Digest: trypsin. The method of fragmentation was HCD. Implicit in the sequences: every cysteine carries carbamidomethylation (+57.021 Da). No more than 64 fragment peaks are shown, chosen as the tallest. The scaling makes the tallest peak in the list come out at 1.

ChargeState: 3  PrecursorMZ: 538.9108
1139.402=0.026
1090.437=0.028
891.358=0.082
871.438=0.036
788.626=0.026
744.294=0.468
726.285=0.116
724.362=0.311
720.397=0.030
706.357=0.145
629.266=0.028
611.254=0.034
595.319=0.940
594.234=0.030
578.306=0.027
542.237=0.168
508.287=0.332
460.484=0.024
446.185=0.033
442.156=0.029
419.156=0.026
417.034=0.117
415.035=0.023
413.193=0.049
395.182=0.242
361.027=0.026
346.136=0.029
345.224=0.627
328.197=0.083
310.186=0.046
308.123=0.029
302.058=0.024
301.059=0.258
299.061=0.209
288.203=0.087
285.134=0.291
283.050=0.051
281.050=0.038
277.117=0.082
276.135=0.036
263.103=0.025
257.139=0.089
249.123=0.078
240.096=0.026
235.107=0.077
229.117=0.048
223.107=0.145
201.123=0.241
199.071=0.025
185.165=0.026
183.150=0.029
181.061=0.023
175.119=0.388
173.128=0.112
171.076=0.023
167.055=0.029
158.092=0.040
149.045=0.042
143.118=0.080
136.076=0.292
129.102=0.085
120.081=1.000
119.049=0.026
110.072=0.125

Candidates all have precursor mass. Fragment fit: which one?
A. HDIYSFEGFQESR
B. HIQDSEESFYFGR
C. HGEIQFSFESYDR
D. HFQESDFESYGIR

The answer is D. The number of matched b and y ions is 1 for A, 1 for B, 1 for C and 14 for D.

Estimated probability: 99%
What each peak is: immonium H 110.07; immonium F 120.08; immonium Y 136.08; y1-NH3 158.09; y1 175.12; internal-DF-CO 235.11; internal-FE-CO 249.12; a2 257.14; internal-DF 263.10; internal-FQ 276.14; internal-FE 277.12; b2 285.13; y2 288.20; internal-SYG 308.12; y3-NH3 328.20; y3 345.22; b3-H2O 395.18; b3 413.19; b7²⁺ 446.19; y4 508.29; b4 542.24; y5 595.32; b5-H2O 611.25; b5 629.27; y6-H2O 706.36; y6 724.36; b6-H2O 726.29; b6 744.29; y7 871.44; b7 891.36